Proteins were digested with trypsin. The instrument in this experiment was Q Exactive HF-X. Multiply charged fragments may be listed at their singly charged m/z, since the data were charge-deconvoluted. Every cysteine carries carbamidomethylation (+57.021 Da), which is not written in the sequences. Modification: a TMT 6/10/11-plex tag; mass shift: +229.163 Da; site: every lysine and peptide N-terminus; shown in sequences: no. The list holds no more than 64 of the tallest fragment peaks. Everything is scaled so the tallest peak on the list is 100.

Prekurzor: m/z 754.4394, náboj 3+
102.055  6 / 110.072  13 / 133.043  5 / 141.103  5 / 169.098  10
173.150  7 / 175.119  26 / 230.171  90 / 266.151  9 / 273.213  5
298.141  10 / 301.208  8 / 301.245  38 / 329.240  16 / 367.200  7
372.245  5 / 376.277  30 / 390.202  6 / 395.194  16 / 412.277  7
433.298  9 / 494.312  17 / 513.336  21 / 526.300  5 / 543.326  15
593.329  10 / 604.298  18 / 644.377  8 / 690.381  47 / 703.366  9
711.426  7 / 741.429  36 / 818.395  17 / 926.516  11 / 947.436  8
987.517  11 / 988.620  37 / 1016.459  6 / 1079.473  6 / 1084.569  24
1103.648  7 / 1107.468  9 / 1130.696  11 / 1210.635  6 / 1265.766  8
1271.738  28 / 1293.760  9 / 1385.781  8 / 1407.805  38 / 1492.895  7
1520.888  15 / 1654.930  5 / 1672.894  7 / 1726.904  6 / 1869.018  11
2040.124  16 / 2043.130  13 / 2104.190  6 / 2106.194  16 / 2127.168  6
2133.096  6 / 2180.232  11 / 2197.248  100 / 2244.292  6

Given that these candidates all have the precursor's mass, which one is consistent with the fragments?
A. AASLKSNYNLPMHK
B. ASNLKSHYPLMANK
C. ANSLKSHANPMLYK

Choose A, AASLKSNYNLPMHK. Matched fragment ions of the b and y series: 10 for A, 2 for B and 2 for C.

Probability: 99%
Interpreted peaks: y1+ 376.277; y2+ 513.336; y3+ 644.377; y4+ 741.429; b1+ 301.208; b2+ 372.245; b7+ 1130.696; b8+ 1293.760; b9+ 1407.805; b10+ 1520.888; b13-NH3+ 1869.018; a1+ 273.213; a8+ 1265.766; a10+ 1492.895; immonium H 110.072; intact tag 230.171